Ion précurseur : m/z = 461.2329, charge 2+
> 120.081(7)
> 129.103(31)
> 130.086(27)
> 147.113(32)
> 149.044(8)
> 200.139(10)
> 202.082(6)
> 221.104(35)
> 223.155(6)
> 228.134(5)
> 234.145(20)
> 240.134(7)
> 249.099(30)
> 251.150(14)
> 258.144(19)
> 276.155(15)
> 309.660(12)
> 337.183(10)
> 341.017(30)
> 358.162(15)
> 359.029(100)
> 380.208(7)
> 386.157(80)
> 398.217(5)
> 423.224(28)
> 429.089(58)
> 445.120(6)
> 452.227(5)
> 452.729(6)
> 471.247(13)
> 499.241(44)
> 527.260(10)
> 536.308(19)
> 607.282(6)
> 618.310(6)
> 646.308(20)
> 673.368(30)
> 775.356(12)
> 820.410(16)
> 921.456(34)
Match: [Gln->pyro-Glu]-QHHLFEK (very strong, 99%)
Formula: C43H60N12O11
Calculated monoisotopic mass: 920.4505 Da
Mass error: +0.9 ppm
Intensity explained: 65%
Cleavages seen: 5 of 6
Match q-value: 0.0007
Fragment assignments: 120.081 -> imm(F), 129.103 -> y1-H2O, 130.086 -> y1-NH3, 147.113 -> y1, 221.104 -> a2, 223.155 -> internal-HL-CO, 249.099 -> b2, 251.150 -> internal-HL, 258.144 -> y2-H2O, 276.155 -> y2, 337.183 -> y5 2+, 358.162 -> a3, 386.157 -> b3, 398.217 -> internal-HLF, 423.224 -> y3, 452.227 -> parent-H2O 2+, 452.729 -> parent-H2O 2+ 13C, 471.247 -> a4, 499.241 -> b4, 527.260 -> internal-HLFE, 536.308 -> y4, 646.308 -> b5, 673.368 -> y5, 775.356 -> b6, 921.456 -> parent

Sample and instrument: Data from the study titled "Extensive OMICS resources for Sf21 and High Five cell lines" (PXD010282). Species in the dataset: Spodoptera frugiperda and Trichoplusia ni. Recorded for this sample: strain: High Five; material: cells; extract: tryptic peptides, high pH reversed-phase prefractionated; method: MaxQuant Andromeda peak list, HCD FTMS. For digestion, trypsin was used. Processing: isotope clusters collapsed and converted to charge 1; other peaks left as measured.